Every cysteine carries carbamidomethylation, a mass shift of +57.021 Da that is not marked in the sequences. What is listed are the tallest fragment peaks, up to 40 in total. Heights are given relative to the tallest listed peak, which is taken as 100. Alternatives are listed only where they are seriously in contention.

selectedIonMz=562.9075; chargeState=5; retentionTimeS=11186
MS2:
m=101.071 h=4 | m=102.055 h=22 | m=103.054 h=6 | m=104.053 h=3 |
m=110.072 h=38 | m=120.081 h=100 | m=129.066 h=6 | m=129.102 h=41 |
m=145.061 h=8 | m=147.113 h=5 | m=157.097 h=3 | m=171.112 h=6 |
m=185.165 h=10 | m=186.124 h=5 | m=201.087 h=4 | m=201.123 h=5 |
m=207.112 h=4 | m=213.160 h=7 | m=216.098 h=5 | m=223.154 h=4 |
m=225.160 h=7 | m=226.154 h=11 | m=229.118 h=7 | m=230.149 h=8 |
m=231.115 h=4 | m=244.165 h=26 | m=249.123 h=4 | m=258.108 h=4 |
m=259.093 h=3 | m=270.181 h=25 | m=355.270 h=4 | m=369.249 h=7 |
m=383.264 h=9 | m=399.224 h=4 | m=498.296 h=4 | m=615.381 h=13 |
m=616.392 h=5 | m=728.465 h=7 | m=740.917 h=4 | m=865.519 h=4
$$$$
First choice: IGVLVEFSGAEEVGKDLAMHIAATKPK [90%]
Molecular formula: C126H208N32O38S
Monoisotopic mass: 2809.5048 Da
Matched intensity: 91%
Bonds covered: 9 of 26
Neutral mass: 2809.501 Da
Stretches of unproven order: I1-G2, V5-V13, G14-M19, A22-K25
Explained peaks:
- 101.071: internal-GA-CO
- 102.055: imm E
- 104.053: imm M
- 110.072: imm H
- 120.081: imm F
- 129.066: internal-GA
- 129.102: y1-H2O
- 145.061: internal-SG
- 147.113: y1
- 157.097: internal-GV
- 171.112: b2
- 185.165: internal-VL-CO
- 186.124: internal-GK
- 201.087: internal-AE
- 201.123: internal-VE-CO
- 213.160: internal-VL
- 216.098: internal-SGA
- 226.154: y2-H2O
- 229.118: internal-VE
- 230.149: internal-TK
- 244.165: y2
- 258.108: internal-GAE
- 259.093: internal-EE
- 270.181: b3
- 355.270: a4
- 369.249: internal-GVLV
- 383.264: b4
- 615.381: y6
- 728.465: y7
- 740.917: y14^2+
- 865.519: y8

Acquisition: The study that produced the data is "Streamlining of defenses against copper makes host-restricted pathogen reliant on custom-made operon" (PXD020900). Sample organism: Bordetella bronchiseptica. The sample: material: cells; medium: Stainer-Scholte medium. Proteolysis was carried out with trypsin. The mass spectrometer was Q Exactive.